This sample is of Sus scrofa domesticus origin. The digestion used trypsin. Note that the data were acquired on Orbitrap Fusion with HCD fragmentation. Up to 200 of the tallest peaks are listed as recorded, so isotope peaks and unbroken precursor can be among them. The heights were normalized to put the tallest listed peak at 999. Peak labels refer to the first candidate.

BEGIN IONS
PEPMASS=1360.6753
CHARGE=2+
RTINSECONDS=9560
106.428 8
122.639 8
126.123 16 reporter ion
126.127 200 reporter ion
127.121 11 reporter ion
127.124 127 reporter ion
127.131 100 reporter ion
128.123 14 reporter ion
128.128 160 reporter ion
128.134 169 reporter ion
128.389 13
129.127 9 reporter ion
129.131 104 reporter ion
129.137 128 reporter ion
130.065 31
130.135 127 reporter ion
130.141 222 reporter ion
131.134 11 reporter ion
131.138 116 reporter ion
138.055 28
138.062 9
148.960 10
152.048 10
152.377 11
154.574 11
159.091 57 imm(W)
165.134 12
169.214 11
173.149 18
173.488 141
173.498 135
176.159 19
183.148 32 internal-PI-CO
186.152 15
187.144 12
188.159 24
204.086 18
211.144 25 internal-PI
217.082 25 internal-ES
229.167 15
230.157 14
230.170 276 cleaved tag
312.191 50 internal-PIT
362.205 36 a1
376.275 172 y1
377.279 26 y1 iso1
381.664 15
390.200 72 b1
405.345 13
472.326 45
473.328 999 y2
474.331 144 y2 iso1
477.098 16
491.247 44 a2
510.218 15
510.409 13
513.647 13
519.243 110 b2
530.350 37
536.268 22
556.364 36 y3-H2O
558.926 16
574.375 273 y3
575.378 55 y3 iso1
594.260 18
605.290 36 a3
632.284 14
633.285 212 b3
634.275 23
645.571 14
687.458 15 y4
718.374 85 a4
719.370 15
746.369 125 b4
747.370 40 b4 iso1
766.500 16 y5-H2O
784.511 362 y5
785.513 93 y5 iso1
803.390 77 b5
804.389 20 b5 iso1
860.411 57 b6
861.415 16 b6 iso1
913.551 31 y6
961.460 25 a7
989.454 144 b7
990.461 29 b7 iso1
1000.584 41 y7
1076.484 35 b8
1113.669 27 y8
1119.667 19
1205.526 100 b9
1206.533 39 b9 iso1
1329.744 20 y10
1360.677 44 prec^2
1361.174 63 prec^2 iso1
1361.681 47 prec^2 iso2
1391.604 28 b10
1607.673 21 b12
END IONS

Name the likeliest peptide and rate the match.
* (tmt)-C(cam)ENLGGESEWSEISEPITPK(tmt) | confident, 99%